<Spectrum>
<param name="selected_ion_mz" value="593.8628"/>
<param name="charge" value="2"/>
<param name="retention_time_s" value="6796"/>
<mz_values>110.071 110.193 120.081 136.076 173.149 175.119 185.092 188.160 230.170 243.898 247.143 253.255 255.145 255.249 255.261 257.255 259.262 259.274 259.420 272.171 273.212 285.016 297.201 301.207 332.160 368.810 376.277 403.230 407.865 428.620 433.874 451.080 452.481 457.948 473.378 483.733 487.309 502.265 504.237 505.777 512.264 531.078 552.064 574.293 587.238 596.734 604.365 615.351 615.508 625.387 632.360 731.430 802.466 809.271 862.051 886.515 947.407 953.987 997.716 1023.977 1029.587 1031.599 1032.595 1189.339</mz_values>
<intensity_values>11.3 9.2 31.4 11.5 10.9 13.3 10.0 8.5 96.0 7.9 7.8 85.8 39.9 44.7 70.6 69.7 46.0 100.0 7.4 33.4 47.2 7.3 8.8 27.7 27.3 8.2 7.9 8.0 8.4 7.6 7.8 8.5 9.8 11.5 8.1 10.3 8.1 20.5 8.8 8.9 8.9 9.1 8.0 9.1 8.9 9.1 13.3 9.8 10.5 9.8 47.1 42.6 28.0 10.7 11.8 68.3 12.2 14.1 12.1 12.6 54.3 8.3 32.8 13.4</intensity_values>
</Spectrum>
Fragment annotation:
y1 +R	175.119
y2 +P	272.171
y8	886.515
b1 +[TMT6plex]-A	301.207
b4 +PSF	632.360
b5 +V	731.430
b6 +A	802.466
y2-NH3	255.145
a1	273.212
a4	604.365
int. PSF	332.160
int. PSFVA	502.265
int. PSFVAL	615.351
immonium F	120.081
whole tag	230.170
Proposed sequence: [TMT6plex]-APSFVALPR [0.98]
Chemical formula: C53[13C]4H92N13[15N]O13 | Monoisotopic mass: 1185.7073 Da | Bonds covered: 6 of 8 | From protein: Solute carrier family 45, member 1/2/4 (MGAL_10B077456, A0A8B6C4R4) | Position in protein: 1145-1153 | Protein's organism: Mytilus galloprovincialis

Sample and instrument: Sample: Mytilus galloprovincialis. enzyme=trypsin. The instrument was LTQ Orbitrap Elite.